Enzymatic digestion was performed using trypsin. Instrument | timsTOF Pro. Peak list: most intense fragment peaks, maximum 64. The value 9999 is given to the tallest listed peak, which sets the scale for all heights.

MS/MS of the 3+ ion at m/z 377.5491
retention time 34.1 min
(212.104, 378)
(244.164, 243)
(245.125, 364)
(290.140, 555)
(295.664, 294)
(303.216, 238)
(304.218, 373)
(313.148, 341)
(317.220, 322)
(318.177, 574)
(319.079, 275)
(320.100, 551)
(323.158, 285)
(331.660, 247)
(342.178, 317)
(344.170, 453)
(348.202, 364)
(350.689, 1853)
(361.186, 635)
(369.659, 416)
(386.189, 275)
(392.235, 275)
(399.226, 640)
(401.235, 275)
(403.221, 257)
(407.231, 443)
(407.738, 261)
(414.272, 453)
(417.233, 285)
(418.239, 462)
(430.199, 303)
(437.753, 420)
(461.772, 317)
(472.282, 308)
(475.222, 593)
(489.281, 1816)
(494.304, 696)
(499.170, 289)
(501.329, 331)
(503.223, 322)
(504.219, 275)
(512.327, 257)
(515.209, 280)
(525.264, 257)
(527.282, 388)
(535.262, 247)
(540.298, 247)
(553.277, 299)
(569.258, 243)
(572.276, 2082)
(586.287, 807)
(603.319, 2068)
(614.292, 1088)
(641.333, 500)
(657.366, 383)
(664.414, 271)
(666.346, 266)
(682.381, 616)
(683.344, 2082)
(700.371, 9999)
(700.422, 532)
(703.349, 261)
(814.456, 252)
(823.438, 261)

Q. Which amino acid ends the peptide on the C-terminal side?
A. That is lysine (K).

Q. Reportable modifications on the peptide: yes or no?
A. The answer is no.

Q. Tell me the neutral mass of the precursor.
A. 1129.625 Da, where the mass equals 3 times (m/z − 1.00728).

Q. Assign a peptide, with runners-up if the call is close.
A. FGLIPNADRK
Reliability: 99%

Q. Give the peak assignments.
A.
y2: 303.22
y3: 418.24
y4: 489.28
y5: 603.32
y6: 700.37
y6^2: 350.69
y7^2: 407.23
b3: 318.18
y5-NH3: 586.29
y6-NH3: 683.34
y6-NH3^2: 342.18
internal PN: 212.10

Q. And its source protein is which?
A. FimB/Mfa2 family fimbrial subunit (CE91St7_02460, A0AA37NHA8), residues 227 to 236 (other genes whose proteins hold it: 3).

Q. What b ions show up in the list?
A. b3.

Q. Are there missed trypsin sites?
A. Count: 1. Location: after R9.

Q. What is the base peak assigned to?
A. At m/z 700.371: y6, corresponding to the last 6 residues (PNADRK), charge 1+.